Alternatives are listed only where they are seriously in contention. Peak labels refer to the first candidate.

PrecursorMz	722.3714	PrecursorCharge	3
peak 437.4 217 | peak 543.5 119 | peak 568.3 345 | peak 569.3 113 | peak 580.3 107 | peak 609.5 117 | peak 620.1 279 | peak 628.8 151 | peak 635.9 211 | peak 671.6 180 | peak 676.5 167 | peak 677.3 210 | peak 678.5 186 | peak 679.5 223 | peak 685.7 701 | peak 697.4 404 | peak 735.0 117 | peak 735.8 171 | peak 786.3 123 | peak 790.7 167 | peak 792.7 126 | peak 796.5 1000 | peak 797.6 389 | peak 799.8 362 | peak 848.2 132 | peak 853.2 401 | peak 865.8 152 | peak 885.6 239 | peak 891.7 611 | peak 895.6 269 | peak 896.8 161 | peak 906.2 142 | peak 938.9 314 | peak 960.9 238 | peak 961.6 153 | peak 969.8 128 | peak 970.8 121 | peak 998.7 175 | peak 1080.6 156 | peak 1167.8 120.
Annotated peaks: 437.4 y(3) +FDR, 568.3 y(4) +M, 697.4 y(5) +E, 796.5 y(6) +V, 895.6 y(7) +V, 1080.6 y(9) +GQ, 1167.8 y(10) +S, 885.6 b(8), 998.7 b(9) +L, 543.5 b(10)(2+) +S, 635.9 b(12)(2+) +GQ, 685.7 b(13)(2+) +V, 735.0 b(14)(2+) +V, 799.8 b(15)(2+) +E, 938.9 b(17)(2+) +MF, 679.5 y(5)-18, 676.5 b(13)-18(2+), 790.7 y(14)(2+) or b(15)-18(2+), 569.3 y(4)+i, 797.6 y(6)+i, 896.8 y(7)+i
Peptide: TDRNVISVLSGQVVEMFDR - confident
Modified residues: none | Molecular formula: C92H153N27O31S | Monoisotopic mass: 2164.0947 Da | Mass error: -1.1 ppm | Cleavages seen: 9 of 18 | Protein match: Protein FAM83G (FAM83G, A6ND36) | Organism: Homo sapiens | Order not shown by the fragments: T1-V8, G11-Q12, D18-R19

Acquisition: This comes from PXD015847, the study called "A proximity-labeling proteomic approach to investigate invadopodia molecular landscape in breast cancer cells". Organism(s): Homo sapiens. Sample conditions: strain: MDA-MB-231; material: cells; extract: avidin pulldown of biotinylated proteins. Proteolysis: trypsin. MS used: LTQ Orbitrap Velos. Low-resolution MS/MS; allow 0.5 m/z on fragment masses.